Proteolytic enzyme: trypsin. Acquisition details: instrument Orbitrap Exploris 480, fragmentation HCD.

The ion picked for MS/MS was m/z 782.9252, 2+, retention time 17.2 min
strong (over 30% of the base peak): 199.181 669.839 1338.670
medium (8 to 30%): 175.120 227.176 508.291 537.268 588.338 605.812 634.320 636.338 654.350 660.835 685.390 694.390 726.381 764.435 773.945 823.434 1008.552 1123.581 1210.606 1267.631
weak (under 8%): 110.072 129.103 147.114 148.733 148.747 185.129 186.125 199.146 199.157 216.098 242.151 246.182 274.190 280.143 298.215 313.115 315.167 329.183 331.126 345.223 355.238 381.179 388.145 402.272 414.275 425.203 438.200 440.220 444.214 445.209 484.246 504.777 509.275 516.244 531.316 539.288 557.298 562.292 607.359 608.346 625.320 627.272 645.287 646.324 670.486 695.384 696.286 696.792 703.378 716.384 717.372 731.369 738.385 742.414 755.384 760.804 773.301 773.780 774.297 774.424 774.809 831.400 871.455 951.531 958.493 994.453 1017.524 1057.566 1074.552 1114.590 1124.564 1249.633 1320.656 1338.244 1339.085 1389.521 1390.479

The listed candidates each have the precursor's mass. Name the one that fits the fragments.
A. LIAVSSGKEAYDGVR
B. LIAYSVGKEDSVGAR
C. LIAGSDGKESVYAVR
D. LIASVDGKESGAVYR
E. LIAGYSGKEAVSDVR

(C)

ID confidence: 99%
Ion assignments:
ion	m/z
y1	175.120
y2	274.190
y3	345.223
y4	508.291
y5	607.359
y6	694.390
y7	823.434
y8	951.531
y9	1008.552
y9 2+	504.777
y10	1123.581
y10 2+	562.292
y11	1210.606
y11 2+	605.812
y12	1267.631
y12 2+	634.320
y13	1338.670
y13 2+	669.839
y14 2+	726.381
b2	227.176
b3	298.215
b4	355.238
b6	557.298
b8	742.414
b9	871.455
b10	958.493
b11	1057.566
y12-H2O	1249.633
y12-H2O 2+	625.320
y13-H2O	1320.656
y13-H2O 2+	660.835
y14-H2O 2+	717.372
b6-H2O	539.288
a2	199.181
internal-IA	185.129
internal-GK	186.125
internal-AGS	216.098
internal-IAG	242.151
internal-GKE	315.167
internal-IAGS	329.183
internal-AGSD	331.126